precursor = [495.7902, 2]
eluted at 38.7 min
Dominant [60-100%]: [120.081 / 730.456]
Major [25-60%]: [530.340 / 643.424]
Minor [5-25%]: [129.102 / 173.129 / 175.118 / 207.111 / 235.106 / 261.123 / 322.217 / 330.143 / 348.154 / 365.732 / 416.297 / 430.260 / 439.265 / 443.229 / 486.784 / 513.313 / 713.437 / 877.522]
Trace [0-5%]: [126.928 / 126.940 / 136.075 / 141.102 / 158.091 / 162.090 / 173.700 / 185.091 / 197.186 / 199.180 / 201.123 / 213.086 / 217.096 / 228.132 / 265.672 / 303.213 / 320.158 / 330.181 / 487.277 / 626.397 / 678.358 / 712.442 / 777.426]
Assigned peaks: 175.118 [y1+], 303.213 [y2+], 416.297 [y3+], 530.340 [y4+], 265.672 [y4++], 643.424 [y5+], 322.217 [y5++], 730.456 [y6+], 365.732 [y6++], 877.522 [y7+], 439.265 [y7++], 261.123 [b2+], 348.154 [b3+], 158.091 [y1-NH3+], 513.313 [y4-NH3+], 626.397 [y5-NH3+], 712.442 [y6-H2O+], 430.260 [y7-H2O++], 330.143 [b3-H2O+], 443.229 [b4-H2O+], 320.158 [a3+], 486.784 [p-H2O++], 487.277 [p-NH3++], 173.129 [internal SL-CO], 201.123 [internal SL], 207.111 [internal FS-CO], 217.096 [internal FS-H2O], 228.132 [internal LN], 235.106 [internal FS], 120.081 [Imm-F]
Hits:
  (+42.01)-AFSLNLKR (confidence 0.99)
Mods: acetylation on the N-terminus | Elemental formula: C45H75N13O12 | Precursor error: +0.0 ppm | Matched intensity: 93% | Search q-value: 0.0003 | Protein: D-3-phosphoglycerate dehydrogenase (Phgdh, A0A2B4SYA0) | Order taken from the database: none

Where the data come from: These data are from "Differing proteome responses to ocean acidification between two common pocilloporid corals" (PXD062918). The sample derives from Stylophora pistillata. Conditions of this sample: material: whole body tissue; treatment: seawater pCO2 ~940 ppm; time: 62 days; medium: seawater at 28 C; method: Q Exactive HF, label-free. The proteins were cleaved with trypsin. The technique used to fragment the peptides was HCD.